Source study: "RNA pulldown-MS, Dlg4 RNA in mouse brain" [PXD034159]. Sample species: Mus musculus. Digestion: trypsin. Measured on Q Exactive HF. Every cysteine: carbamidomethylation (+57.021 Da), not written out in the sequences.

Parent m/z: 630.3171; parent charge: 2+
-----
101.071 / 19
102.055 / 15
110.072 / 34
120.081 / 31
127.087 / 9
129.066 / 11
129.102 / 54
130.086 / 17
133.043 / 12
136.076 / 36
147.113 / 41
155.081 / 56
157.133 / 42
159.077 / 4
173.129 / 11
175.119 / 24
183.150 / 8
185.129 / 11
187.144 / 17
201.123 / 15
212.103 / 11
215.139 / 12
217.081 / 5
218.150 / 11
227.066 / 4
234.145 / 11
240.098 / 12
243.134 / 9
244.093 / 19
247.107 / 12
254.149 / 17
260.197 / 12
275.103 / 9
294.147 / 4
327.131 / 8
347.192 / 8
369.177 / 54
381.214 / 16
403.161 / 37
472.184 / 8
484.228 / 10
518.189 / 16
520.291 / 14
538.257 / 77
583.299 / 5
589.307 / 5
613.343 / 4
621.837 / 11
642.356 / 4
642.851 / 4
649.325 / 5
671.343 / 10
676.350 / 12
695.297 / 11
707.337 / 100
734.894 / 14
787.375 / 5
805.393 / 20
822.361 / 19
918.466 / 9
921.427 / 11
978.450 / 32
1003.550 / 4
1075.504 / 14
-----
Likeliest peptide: ALPGVDPNDFSK
Match probability: 99%
Elemental formula: C56H86N14O19
Theoretical neutral mass: 1258.6194 Da
Precursor error: +0.2 ppm
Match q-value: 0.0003
Protein: Proteasome activator complex subunit 4 (Psme4, Q5SSW2)
Organism: Mus musculus
Neutral mass: 1258.620 Da
Order taken from the database: A1-L2, P7-D9
Explained peaks:
120.081: immonium F
129.102: y1-H2O
130.086: y1-NH3
147.113: y1
157.133: a2
185.129: b2
234.145: y2
254.149: internal PGV
327.131: internal DPN
369.177: internal PGVD
381.214: y3
538.257: y10++
707.337: y6
822.361: y7
921.427: y8
978.450: y9
1075.504: y10